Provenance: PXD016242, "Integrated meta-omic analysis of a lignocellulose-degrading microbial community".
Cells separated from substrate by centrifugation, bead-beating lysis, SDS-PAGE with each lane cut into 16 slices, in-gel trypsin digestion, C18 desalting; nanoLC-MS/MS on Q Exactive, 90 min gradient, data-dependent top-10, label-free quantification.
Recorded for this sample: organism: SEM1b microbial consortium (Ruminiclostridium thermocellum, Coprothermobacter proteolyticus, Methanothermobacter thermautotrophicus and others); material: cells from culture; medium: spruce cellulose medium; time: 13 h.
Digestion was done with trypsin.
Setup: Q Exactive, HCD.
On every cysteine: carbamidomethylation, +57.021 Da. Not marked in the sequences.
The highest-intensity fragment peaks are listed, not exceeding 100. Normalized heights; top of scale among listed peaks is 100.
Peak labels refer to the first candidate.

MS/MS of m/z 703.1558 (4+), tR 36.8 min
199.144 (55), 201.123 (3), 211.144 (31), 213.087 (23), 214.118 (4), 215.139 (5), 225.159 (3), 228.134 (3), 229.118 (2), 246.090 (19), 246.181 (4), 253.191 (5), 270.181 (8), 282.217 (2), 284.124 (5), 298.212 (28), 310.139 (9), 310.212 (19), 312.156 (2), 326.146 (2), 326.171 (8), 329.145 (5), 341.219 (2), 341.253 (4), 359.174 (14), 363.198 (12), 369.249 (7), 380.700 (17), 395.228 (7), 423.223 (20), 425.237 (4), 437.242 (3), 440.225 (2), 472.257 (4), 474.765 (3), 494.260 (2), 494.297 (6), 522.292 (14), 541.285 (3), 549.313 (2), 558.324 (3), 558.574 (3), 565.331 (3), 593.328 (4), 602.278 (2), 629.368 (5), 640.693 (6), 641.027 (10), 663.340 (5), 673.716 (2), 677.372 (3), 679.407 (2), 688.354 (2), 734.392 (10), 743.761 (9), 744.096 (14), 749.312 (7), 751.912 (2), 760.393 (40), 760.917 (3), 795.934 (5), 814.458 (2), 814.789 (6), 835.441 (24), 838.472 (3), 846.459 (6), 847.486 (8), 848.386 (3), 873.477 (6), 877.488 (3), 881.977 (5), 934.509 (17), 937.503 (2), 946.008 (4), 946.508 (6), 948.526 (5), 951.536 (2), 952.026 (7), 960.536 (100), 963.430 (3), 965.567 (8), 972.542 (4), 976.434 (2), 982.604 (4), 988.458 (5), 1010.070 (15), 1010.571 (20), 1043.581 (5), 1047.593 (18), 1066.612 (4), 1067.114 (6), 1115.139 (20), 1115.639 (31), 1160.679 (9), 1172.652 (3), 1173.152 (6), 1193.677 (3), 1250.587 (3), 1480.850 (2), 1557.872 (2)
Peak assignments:
m/z 960.536: y18++
m/z 199.144: b2+
m/z 760.393: y7+
m/z 211.144: internal-PL
m/z 1115.639: y21++ 13C
m/z 298.212: b3+
m/z 213.087: internal-PD
m/z 1010.571: y19++ 13C
m/z 423.223: internal-PDPL
m/z 1115.139: y21++
m/z 310.212: internal-PLV
m/z 380.700: y7++
m/z 1010.070: y19++
m/z 744.096: y21+++ 13C
m/z 522.292: y10++
m/z 363.198: y3+
m/z 641.027: y18+++ 13C
m/z 743.761: y21+++
m/z 310.139: internal-PDP
m/z 326.171: internal-DPL
m/z 847.486: y16++
m/z 270.181: internal-VVA
m/z 952.026: y18-NH3++
m/z 369.249: b4+
m/z 640.693: y18+++
m/z 873.477: y8+
m/z 1067.114: y20++ 13C
m/z 814.789: y23+++ 13C
m/z 1173.152: y22++ 13C
m/z 284.124: internal-APD
m/z 1043.581: y10+
m/z 663.340: y6+
m/z 972.542: y9+
m/z 593.328: internal-PLVPEG
m/z 1066.612: y20++
m/z 341.253: a4+
m/z 425.237: internal-DPLV
m/z 1172.652: y22++
m/z 437.242: y8++
m/z 228.134: internal-NL
m/z 565.331: y16+++
m/z 1480.850: y14+
m/z 814.458: y23+++
m/z 440.225: internal-PEGR
m/z 951.536: y18-H2O++
m/z 673.716: y19+++
m/z 341.219: internal-NLL
Call: VVVAPDPLVPEGRPNLLAVLPGKDTSR
Probability correct: 0.99
Alternatives: n/a
Modifications: none
Elemental formula: C126H213N35O37
Calculated monoisotopic mass: 2808.5862 Da
Share of listed intensity explained: 69%
Bonds covered: 16 of 26
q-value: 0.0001
From protein: Succinyl-diaminopimelate desuccinylase (COPRO5265_0246, B5Y767)
Protein positions: 58-84
Species: Coprothermobacter proteolyticus
Order taken from the database: P10-E11, G12-R13, P14-L17, G22-D24, T25-R27